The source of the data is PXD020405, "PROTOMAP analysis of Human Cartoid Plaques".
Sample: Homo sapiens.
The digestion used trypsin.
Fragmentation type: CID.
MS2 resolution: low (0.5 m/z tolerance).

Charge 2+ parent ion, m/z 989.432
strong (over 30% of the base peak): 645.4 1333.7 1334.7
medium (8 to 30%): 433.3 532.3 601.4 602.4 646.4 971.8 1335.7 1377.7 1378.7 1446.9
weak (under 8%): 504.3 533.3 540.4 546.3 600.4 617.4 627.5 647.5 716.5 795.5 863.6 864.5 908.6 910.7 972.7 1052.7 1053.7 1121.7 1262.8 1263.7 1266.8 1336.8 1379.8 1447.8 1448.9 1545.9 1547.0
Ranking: {"C(pam)EEVIPDEEFDPQNSR": "likely, 70%"}
Fragment assignments: b3 433.3, b4 532.3, b4 M+1 533.3, y5 601.4, y5 M+1 602.4, a5 617.4, b5-H2O 627.5, b5 645.4, b5 M+1 646.4, y6 716.5, y7 863.6, y7 M+1 864.5, y9 1121.7, b10 1262.8, b10 M+1 1263.7, y11 1333.7, y11 M+1 1334.7, b11 1377.7, b11 M+1 1378.7, y12 1446.9, y12 M+1 1447.8, y13 1545.9, y13 M+1 1547.0